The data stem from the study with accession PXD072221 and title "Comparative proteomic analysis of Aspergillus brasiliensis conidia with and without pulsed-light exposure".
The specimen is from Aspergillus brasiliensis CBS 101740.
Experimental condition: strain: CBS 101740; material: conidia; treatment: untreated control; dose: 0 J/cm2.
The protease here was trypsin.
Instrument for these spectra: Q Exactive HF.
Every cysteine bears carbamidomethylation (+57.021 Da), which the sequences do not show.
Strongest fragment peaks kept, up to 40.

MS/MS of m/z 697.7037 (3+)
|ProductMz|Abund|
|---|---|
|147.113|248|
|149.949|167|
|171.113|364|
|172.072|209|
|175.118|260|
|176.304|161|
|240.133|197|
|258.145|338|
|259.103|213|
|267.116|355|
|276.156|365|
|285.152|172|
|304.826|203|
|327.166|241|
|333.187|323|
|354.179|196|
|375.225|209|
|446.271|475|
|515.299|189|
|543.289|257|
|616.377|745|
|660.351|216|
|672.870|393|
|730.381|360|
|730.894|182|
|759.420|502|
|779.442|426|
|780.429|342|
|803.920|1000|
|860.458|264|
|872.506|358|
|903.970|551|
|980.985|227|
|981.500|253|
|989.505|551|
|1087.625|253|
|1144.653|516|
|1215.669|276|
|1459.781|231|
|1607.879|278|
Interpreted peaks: 147.113: y1; 276.156: y2; 375.225: y3; 660.351: y6; 759.420: y7; 872.506: y8; 1087.625: y10; 1144.653: y11; 672.870: y13++; 1459.781: y14; 730.381: y14++; 803.920: y15++; 860.458: y16++; 903.970: y17++; 989.505: y19++; 171.113: b2; 285.152: b3; 258.145: y2-H2O; 980.985: y19-NH3++; 354.179: b4-H2O; 172.072: internal-GN; 259.103: internal-GNS
Candidates, best first:
#1 IGNSLFDEAGSKIVGEVVEK | 0.99
Mods: none
Chemical formula: C92H151N23O32
Calculated mass: 2090.0895 Da
Bonds covered: 15 of 19
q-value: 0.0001
Source protein: Phosphoglycerate kinase (ASPBRDRAFT_121608, A0A1L9UQT3)
Precursor neutral mass: 2090.089 Da